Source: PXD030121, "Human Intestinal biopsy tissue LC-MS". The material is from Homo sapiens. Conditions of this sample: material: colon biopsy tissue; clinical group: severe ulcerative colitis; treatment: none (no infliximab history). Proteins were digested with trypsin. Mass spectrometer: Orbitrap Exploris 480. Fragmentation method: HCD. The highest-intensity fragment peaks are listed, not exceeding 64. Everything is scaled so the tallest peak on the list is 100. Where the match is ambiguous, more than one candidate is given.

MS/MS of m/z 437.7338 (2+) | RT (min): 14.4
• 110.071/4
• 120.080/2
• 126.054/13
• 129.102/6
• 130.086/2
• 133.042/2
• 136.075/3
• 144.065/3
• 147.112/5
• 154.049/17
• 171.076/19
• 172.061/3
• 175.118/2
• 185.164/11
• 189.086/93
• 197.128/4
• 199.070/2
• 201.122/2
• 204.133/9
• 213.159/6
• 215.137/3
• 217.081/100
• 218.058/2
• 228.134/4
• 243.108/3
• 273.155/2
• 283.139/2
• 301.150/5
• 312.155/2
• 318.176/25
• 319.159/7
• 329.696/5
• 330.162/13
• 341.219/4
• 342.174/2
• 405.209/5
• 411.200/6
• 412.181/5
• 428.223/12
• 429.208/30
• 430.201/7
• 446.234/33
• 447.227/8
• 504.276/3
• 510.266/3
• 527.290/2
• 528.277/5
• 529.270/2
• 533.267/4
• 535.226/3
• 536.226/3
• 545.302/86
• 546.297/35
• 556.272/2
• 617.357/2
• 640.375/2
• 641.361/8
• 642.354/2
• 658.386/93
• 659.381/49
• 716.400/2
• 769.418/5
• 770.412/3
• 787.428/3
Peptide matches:
#1 SELEQLR, probability 75%
Measured neutral mass: 873.453 Da
Annotated peaks:
217.081: b2
189.086: a2
658.386: y5
545.302: y4
330.162: b3
641.361: y5-NH3
528.277: y4-NH3
769.418: y6-H2O
329.696: y5++
787.428: y6
175.118: y1
273.155: y4++
199.070: b2-H2O
640.375: y5-H2O
527.290: y4-H2O
312.155: b3-H2O